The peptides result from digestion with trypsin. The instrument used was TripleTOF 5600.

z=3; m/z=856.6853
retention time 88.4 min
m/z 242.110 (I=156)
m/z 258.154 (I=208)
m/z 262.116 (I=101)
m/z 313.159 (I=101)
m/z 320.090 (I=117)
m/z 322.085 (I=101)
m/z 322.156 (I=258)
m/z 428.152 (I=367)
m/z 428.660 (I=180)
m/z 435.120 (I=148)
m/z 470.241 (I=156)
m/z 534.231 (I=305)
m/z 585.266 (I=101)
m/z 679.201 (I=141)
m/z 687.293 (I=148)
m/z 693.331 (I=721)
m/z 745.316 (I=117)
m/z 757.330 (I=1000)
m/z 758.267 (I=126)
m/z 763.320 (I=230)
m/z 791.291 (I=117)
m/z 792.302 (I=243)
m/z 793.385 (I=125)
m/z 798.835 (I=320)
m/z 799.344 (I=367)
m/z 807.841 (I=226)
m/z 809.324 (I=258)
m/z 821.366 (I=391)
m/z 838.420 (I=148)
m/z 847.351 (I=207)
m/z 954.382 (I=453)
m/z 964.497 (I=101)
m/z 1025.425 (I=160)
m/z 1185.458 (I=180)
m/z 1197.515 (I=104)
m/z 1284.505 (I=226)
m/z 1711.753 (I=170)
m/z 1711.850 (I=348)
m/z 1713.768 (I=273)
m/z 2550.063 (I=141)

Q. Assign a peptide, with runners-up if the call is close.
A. GM[Oxidation]DDFNLDGGFVSATAVPGS[Phospho]PDM[Oxidation]R (near certain)

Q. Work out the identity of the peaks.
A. y7-H3PO4 = 757.33; y8 = 954.38; y7^2+ = 428.15; y4 = 534.23; b17 = 1713.77; y2 = 322.16; b7 = 809.32; b7-NH3 = 792.30; b12 = 1284.51; b11 = 1185.46; y9 = 1025.43; y4-CH4SO = 470.24; b4 = 435.12; b6-NH3 = 679.20; y6 = 758.27; b3 = 320.09; b7-CH4SO = 745.32; b7-H2O = 791.29; y11 = 1197.52; internal PGS[Phospho] = 322.09

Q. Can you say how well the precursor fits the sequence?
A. Computed m/z 856.6855, giving -0.2 ppm error.

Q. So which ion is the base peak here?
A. The signal at m/z 757.330 is annotated y7-H3PO4: the last 7 residues (PGSPDMR), charge 1+ after loss of phosphoric acid.